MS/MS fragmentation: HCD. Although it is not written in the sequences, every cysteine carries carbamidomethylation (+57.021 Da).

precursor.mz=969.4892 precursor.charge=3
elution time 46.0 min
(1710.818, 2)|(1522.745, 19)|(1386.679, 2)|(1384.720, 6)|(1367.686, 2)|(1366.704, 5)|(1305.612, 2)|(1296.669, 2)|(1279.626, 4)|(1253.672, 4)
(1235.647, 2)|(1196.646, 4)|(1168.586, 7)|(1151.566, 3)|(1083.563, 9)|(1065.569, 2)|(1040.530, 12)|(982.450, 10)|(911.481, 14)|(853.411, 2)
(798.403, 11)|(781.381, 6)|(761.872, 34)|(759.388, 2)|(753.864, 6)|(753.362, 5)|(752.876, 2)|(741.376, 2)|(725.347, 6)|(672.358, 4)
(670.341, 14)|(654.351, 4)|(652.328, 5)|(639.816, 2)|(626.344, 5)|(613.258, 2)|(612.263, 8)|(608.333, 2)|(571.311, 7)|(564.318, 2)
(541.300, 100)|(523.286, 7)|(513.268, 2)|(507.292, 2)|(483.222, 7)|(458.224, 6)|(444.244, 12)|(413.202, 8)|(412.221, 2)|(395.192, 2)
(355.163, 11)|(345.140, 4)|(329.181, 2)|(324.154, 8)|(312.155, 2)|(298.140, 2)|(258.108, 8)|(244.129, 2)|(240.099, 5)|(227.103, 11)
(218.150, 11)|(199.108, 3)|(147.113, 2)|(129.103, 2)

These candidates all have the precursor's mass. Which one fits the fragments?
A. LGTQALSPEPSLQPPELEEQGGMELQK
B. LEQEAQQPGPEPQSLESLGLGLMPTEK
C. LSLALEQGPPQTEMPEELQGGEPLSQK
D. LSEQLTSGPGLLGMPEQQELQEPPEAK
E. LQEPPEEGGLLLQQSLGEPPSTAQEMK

Final answer: D, LSEQLTSGPGLLGMPEQQELQEPPEAK. Matched fragment ions of the b and y series: 1 for A, 3 for B, 2 for C, 20 for D and 1 for E.

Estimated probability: 0.99
Annotated peaks: 541.300 = y5; 761.872 = y13²⁺; 1522.745 = y13; 670.341 = y6; 911.481 = y8; 1040.530 = y9; 444.244 = y4; 355.163 = internal-PEQ; 218.150 = y2; 227.103 = internal-PE; 798.403 = y7; 1083.563 = b11; 612.263 = internal-PEQQE; 258.108 = internal-EQ; 324.154 = internal-EPP; 1168.586 = y10; 571.311 = b5; 483.222 = internal-PEQQ; 523.286 = y5-H2O; 458.224 = b4; 781.381 = y7-NH3; 1384.720 = b14; 725.347 = internal-PEQQEL; 753.864 = y13-NH3²⁺ isotope; 753.362 = y13-NH3²⁺; 240.099 = internal-EQ-H2O; 1366.704 = b14-H2O; 652.328 = y6-H2O; 1196.646 = b12; 345.140 = internal-SEQ; 1253.672 = b13; 654.351 = b6-H2O; 672.358 = b6; 1279.626 = y11-NH3; 1151.566 = y10-NH3; 199.108 = internal-PE-CO; 129.103 = y1-H2O; 312.155 = b3-H2O; 1065.569 = b11-H2O; 395.192 = internal-PPEA; 147.113 = y1; 1710.818 = y15; 1235.647 = b13-H2O; 741.376 = b7-H2O; 1367.686 = b14-NH3; 759.388 = b7; 329.181 = y3-H2O; 639.816 = y11-H2O²⁺; 298.140 = internal-PEA; 752.876 = y13-H2O²⁺